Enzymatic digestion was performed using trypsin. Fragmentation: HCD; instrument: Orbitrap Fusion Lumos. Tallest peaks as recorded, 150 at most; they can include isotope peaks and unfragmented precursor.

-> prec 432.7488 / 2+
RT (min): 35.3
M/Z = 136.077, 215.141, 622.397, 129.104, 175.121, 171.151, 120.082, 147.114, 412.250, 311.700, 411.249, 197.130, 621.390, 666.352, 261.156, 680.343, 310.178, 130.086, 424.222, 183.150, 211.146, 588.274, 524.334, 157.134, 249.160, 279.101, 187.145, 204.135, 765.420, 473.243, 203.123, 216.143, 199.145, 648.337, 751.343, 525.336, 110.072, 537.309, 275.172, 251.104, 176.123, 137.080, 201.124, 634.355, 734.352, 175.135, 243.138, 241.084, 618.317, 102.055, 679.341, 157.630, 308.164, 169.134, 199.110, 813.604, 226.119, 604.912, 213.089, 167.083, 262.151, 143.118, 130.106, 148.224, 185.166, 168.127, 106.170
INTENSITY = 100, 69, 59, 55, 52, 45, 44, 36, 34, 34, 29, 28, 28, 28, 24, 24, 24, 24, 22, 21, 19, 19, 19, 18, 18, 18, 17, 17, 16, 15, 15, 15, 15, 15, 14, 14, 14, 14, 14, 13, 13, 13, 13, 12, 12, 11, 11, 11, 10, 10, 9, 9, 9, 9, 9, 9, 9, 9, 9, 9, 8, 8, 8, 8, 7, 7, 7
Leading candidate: VVELYNK [almost certain]
Modified residues: none; Intensity explained: 33%; Bond coverage: 6 of 6; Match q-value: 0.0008; Observed mass: 863.483 Da; Residues whose order the peaks leave open: none
Explained peaks: E immonium 102.055, y1-H2O 129.104, y1-NH3 130.086, y1-H2O isotope 130.106, Y immonium 136.077, Y immonium isotope 137.080, y1 147.114, a2 171.151, b2 199.145, y2 261.156, b3-H2O 310.178, y3 424.222, y4 537.309, y5-H2O 648.337, y5 666.352, y6 765.420